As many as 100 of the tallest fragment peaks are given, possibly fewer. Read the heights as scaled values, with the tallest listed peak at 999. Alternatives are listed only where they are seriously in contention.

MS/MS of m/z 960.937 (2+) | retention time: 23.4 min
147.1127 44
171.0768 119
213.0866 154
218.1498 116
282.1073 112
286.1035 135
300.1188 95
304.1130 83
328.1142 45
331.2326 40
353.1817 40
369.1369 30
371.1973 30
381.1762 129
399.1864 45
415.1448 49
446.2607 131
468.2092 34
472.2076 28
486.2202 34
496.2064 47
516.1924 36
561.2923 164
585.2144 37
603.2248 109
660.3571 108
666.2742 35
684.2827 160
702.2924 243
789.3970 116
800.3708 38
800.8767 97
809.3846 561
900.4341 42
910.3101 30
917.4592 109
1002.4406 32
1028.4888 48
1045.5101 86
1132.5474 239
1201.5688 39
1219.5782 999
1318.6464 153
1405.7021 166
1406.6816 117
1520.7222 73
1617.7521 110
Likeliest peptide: STDPDSVSSQQEVDDIAK
Estimated confidence: 0.99
Elemental formula: C77H125N21O36; Theoretical neutral mass: 1919.8596 Da; Share of listed intensity explained: 86%; Cleavages seen: 14 of 17; Observed mass: 1919.859 Da
Fragment assignments: 1219.58 is y11 | 809.38 is y15^2+ | 702.29 is b7 | 1132.55 is y10 | 561.29 is y5 | 684.28 is b7-18 | 213.09 is DP internal | 1318.65 is y12 | 286.10 is b3-18 | 446.26 is y4 | 171.08 is b2-18 | 218.15 is y2 | 789.40 is y7 | 282.11 is PDS-18 internal | 1617.75 is y15 | 917.46 is y8 | 603.22 is b6 | 660.36 is y6 | 800.88 is y15-17^2+ | 300.12 is PDS internal | 1045.51 is y9 | 304.11 is b3 | 415.14 is DPDS internal | 1028.49 is y9-17 | 328.11 is DPD internal | 399.19 is PDSV internal | 147.11 is y1 | 900.43 is y8-17 | 331.23 is y3 | 1201.57 is y11-18 | 800.37 is y15-18^2+ | 585.21 is b6-18 | 516.19 is b5 | 486.22 is PDSVS internal

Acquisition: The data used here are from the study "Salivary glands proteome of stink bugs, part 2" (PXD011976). organism=Nezara viridula. Sample conditions: material: salivary glands; sex and stage: mature female; extract: soluble protein extract, trypsin digest. Enzymatic digestion was performed using trypsin. Spectra from Q Exactive Plus.